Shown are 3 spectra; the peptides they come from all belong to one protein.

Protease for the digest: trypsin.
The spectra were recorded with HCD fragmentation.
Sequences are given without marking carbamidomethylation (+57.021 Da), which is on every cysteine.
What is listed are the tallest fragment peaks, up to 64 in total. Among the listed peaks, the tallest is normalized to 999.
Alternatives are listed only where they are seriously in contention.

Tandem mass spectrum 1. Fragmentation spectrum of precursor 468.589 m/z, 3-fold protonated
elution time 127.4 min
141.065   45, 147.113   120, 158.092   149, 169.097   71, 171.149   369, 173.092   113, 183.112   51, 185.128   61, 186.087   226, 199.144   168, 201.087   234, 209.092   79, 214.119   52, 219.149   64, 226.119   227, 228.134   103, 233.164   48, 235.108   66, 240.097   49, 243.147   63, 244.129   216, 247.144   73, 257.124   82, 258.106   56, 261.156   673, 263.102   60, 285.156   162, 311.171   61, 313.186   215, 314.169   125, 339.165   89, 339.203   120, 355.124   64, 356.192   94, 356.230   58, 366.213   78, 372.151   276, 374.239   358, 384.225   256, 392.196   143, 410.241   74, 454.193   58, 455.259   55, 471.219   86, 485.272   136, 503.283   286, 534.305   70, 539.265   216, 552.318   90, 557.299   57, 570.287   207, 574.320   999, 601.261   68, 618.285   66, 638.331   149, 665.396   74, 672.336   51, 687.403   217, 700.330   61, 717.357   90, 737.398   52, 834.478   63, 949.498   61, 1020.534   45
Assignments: y(5) at 574.320, y(2) at 261.156, a(2) at 171.149, y(3) at 374.239, y(4) at 503.283, int(NAAD) at 372.151, b(4) at 384.225, int(AE) at 201.087, int(NA) at 186.087, y(6) at 687.403, y(2)-NH3 at 244.129, b(3) at 313.186, b(6) at 570.287, b(2) at 199.144, int(NA-CO) at 158.092, y(4)-H2O at 485.272, int(LAE) at 314.169, y(1) at 147.113, int(AE-CO) at 173.092, int(VNAA) at 356.192, b(7) at 717.357, int(NAA) at 257.124, b(4)-H2O at 366.213, int(DF-CO) at 235.108, y(7) at 834.478, y(2)-H2O at 243.147, int(LA) at 185.128, b(7)-NH3 at 700.330, y(8) at 949.498, int(DF) at 263.102, y(3)-H2O at 356.230, int(AAD) at 258.106, b(5) at 455.259, int(VN) at 214.119, y(9) at 1020.534
Match: VVNAADFLAELNK
P(correct): 99%
Close rivals: nothing close
Likely also present: QVGVPALVVFMNK, 3+, precursor 467.94. Ions: b(2) at 228.134, b(3) at 285.156, y(3) at 392.196, y(4) at 539.265, b(6) at 552.318, y(5) at 638.331, b(7) at 665.396, y(6) at 737.398

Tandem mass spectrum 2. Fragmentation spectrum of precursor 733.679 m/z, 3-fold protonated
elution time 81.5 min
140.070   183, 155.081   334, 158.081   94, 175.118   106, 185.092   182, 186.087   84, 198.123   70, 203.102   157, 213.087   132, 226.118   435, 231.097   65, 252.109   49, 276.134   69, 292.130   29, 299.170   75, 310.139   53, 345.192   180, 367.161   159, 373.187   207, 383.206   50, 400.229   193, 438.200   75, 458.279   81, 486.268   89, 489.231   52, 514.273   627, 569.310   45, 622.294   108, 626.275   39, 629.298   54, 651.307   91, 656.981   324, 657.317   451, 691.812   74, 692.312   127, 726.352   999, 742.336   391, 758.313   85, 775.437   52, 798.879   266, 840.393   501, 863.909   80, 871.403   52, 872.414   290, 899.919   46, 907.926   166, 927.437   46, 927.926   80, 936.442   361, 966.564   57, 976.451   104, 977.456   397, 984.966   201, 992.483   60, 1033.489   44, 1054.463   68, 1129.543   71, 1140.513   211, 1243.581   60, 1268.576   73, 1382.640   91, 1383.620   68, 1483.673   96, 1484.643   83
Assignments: y(6) at 726.352, y(4) at 514.273, y(7) at 840.393, y(17)^3 isotope at 657.317, int(PQ) at 226.118, y(8) at 977.456, y(12)^2 at 742.336, y(16)^2 at 936.442, int(PG) at 155.081, y(17)^3 at 656.981, y(14)^2 at 872.414, y(13)^2 at 798.879, y(9) at 1140.513, int(PGAF) at 373.187, y(17)^2 at 984.966, y(3) at 400.229, y(15)^2 at 907.926, b(4)-H2O at 367.161, a(2) at 203.102, b(2)-H2O at 213.087, y(1) at 175.118, y(17)-NH3^2 at 976.451, y(12) at 1483.673, int(PGAFL) at 486.268, y(16)-NH3^2 at 927.926, y(14)-NH3^2 at 863.909, b(5)-H2O at 438.200, y(11)^2 at 691.812, y(10) at 1268.576, int(PQ-CO) at 198.123, int(GAF) at 276.134, b(2) at 231.097, y(5) at 629.298, b(3)-H2O at 310.139, y(8)^2 at 489.231, y(3)-NH3 at 383.206, int(HN) at 252.109, y(16)-H2O^2 at 927.437, y(10)-NH3^2 at 626.275, int(QY) at 292.130
Match: ETPGAFLTNQYHNPDNPQR
P(correct): 99%
Close rivals: nothing close

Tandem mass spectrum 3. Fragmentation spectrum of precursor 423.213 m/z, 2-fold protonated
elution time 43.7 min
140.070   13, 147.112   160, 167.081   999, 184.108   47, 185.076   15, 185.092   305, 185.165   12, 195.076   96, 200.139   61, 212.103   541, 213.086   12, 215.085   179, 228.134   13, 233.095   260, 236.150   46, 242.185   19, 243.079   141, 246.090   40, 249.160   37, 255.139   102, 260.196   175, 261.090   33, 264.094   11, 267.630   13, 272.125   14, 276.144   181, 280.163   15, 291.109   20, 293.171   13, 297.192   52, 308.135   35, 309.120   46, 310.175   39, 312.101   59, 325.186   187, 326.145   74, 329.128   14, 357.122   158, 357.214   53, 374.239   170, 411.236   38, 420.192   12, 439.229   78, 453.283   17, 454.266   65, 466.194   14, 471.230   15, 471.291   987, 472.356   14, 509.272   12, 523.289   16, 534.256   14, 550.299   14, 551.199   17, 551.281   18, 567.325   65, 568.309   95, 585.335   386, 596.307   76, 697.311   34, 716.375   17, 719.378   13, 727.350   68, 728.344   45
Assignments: y(4) at 471.291, int(NP) at 212.103, y(5) at 585.335, a(2) at 233.095, int(PNI) at 325.186, y(2) at 260.196, y(3) at 374.239, y(1) at 147.112, b(3)-H2O at 357.122, b(2)-H2O at 243.079, y(5)-NH3 at 568.309, int(NPNI) at 439.229, int(NPN) at 326.145, y(4)-NH3 at 454.266, int(NI-CO) at 200.139, y(3)-NH3 at 357.214, int(NP-CO) at 184.108, y(4)^2 at 236.150, int(MN) at 246.090, b(2) at 261.090, y(2)-H2O at 242.185, y(6) at 716.375, y(4)-H2O at 453.283, y(5)^2 at 293.171, int(NI) at 228.134
Match: EMNPNIK
P(correct): 99%
Close rivals: nothing close

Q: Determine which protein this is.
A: Cystathionine beta-synthase (Bd3796, Q6MGX3, Bdellovibrio bacteriovorus).

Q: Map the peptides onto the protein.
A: ETPGAFLTNQYHNPDNPQR (138-156), EMNPNIK (195-201), VVNAADFLAELNK (336-348).

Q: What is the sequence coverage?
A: 39 of 348 amino acid residues (11%).